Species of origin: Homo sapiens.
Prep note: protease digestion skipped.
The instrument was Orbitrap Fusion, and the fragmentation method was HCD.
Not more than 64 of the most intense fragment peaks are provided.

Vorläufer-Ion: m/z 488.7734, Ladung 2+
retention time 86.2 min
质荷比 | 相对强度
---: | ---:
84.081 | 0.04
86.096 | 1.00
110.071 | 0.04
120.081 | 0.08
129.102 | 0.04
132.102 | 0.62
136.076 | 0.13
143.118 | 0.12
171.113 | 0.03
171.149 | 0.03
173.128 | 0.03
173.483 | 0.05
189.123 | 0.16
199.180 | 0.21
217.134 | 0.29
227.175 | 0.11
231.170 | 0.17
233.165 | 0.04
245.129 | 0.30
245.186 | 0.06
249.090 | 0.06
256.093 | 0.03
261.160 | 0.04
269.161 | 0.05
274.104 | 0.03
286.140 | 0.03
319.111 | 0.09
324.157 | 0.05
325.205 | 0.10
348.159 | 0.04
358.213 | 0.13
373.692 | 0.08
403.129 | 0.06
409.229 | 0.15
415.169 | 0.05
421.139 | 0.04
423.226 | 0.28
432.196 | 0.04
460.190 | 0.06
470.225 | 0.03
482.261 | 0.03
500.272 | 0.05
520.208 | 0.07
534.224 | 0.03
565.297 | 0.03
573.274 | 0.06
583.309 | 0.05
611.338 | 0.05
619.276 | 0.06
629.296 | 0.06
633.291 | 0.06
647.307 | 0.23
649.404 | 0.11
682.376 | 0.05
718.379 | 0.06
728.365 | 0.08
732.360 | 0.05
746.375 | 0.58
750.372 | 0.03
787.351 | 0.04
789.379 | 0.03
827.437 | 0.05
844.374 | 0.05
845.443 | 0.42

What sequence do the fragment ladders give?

Precursor m/z 488.7734, charge 2+, neutral mass 975.532 Da.

From the C-terminus, the y series, with water plus one proton (19.018) as its origin:
y1 132.102: +113.084 = L/I
y2 231.170: +99.068 = V
y? 750.372: +519.202 = a gap, left open
Gap from the last y ion to MH+: 226.17 = maybe L/I + L/I

b ladder, read from the N-terminal end, beginning with a proton (1.007):
b2 227.175: +226.168 = maybe L/I + L/I
b? 500.272: +273.097 = a gap that may be S + W (this step gives no order)
b? 647.307: +147.035 = M(+15.99)
b? 746.375: +99.068 = V
b? 845.443: +99.068 = V
From the last b ion to the whole peptide (MH+ - H2O): 113.09 = L/I

Partial sequence: [gap 226.168][gap 273.097]M[Oxidation]VVL. L stands for leucine or isoleucine, which have the same mass.

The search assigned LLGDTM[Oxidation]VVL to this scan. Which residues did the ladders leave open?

LL accounts for the 226.168 gap (calc. 226.168).
GDT accounts for the 273.097 gap (calc. 273.096).
Its calculated mass is 975.531 Da, and the precursor gives 975.532.

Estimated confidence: 0.99
Fragment assignments:
immonium L/I	86.096
y1	132.102
internal LG-CO	143.118
internal LG	171.113
a2	199.180
b2	227.175
y2	231.170
internal TM[Oxidation]	249.090
internal GDT-H2O	256.093
internal GDT	274.104
internal LGD	286.140
internal TM[Oxidation]V	348.159
internal GDTM[Oxidation]	421.139
b5-H2O	482.261
b5	500.272
b6-CH4SO	583.309
b6-H2O	629.296
b6	647.307
b7-CH4SO	682.376
a7	718.379
b7-H2O	728.365
y7-H2O	732.360
b7	746.375
y7	750.372
b8-H2O	827.437
b8	845.443